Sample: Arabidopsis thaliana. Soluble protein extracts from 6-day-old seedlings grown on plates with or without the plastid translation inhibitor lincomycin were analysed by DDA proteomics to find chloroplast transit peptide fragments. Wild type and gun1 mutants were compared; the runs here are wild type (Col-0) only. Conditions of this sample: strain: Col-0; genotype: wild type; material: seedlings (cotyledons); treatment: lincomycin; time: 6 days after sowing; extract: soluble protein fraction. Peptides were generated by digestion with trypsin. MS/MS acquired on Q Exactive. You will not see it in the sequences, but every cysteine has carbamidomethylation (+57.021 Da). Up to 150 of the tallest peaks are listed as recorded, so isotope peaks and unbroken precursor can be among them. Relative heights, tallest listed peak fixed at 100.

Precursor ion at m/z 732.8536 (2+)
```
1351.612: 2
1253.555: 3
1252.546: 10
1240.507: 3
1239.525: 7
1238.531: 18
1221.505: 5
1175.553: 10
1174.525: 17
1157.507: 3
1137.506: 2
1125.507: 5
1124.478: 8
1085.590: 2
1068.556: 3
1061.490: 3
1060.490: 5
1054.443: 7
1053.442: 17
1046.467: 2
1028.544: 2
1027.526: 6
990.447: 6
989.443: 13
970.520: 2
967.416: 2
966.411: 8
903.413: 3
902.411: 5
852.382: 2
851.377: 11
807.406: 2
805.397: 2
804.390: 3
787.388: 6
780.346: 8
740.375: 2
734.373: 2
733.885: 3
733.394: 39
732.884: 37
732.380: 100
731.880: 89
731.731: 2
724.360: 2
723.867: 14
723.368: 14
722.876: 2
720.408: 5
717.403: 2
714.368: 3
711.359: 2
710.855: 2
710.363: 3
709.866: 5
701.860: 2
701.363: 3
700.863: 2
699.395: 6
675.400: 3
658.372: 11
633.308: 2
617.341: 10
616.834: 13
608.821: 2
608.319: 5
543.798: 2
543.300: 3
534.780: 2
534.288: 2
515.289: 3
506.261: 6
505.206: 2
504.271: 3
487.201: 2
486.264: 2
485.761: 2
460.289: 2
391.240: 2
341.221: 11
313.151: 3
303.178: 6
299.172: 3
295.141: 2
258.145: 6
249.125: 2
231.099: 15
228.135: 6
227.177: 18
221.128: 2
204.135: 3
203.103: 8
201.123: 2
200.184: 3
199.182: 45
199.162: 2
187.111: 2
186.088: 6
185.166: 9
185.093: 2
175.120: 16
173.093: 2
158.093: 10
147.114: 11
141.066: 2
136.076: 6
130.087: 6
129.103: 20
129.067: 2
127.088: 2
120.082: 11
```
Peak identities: [(147.11, "y1"), (504.27, "y4"), (633.31, "y5"), (780.35, "y6"), (851.38, "y7"), (966.41, "y8"), (1053.44, "y9"), (1124.48, "y10"), (1238.53, "y11"), (1351.61, "y12"), (227.18, "b2"), (341.22, "b3"), (129.10, "y1-H2O"), (130.09, "y1-NH3"), (258.15, "y2-H2O"), (486.26, "y4-H2O"), (787.39, "y7-CH4SO"), (902.41, "y8-CH4SO"), (989.44, "y9-CH4SO"), (1060.49, "y10-CH4SO"), (1174.53, "y11-CH4SO"), (1221.51, "y11-NH3"), (199.18, "a2"), (299.17, "int(INA)"), (200.18, "a2 iso1"), (852.38, "y7 iso1"), (903.41, "y8-CH4SO iso1"), (967.42, "y8 iso1"), (990.45, "y9-CH4SO iso1"), (1054.44, "y9 iso1"), (1061.49, "y10-CH4SO iso1"), (1239.53, "y11 iso1")]
Rank 1: IINASDAM[+15.9949]EEVEK
Reliability: confident
Monoisotopic mass: 1463.6814 Da; Matched intensity: 32%; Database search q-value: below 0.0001; Observed mass: 1463.693 Da; Order not fixed by the main ion series: E10-E12